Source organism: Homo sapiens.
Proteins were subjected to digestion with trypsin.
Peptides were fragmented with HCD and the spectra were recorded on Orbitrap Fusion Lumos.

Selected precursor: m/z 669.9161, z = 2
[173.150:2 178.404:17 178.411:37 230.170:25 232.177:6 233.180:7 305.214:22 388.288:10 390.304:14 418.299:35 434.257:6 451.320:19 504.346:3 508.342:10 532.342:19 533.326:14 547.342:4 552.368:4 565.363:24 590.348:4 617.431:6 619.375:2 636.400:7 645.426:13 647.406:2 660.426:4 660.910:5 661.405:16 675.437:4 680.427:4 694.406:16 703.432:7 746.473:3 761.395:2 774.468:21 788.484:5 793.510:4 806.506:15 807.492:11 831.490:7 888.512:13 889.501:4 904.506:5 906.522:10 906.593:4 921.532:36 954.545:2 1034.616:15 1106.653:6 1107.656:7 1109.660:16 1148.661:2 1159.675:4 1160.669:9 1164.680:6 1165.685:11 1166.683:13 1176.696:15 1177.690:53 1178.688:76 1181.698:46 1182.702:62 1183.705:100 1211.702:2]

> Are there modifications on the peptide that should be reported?
Yes. Reportable: a TMTpro tag on the N-terminus and a TMTpro tag on K7.

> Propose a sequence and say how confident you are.
[TMTpro]-LDGLQGK[TMTpro]
Certainty: 98%

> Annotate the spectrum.
921.532 [y6]; 418.299 [b1]; 305.214 [cleaved tag]; 451.320 [y1]; 661.405 [prec-NH3++]; 806.506 [y5]; 533.326 [b2]; 390.304 [a1]; 888.512 [b6]; 508.342 [y2]; 831.490 [b5]; 703.432 [b4]; 636.400 [y3]; 904.506 [y6-NH3]; 660.910 [prec-H2O++]; 590.348 [b3]; 675.437 [a4]; 619.375 [y3-NH3]

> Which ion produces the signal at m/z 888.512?
Identity of m/z 888.512: b6 - the first 6 residues (LDGLQG), charge 1+.

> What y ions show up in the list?
y1, y2, y3, y5 and y6.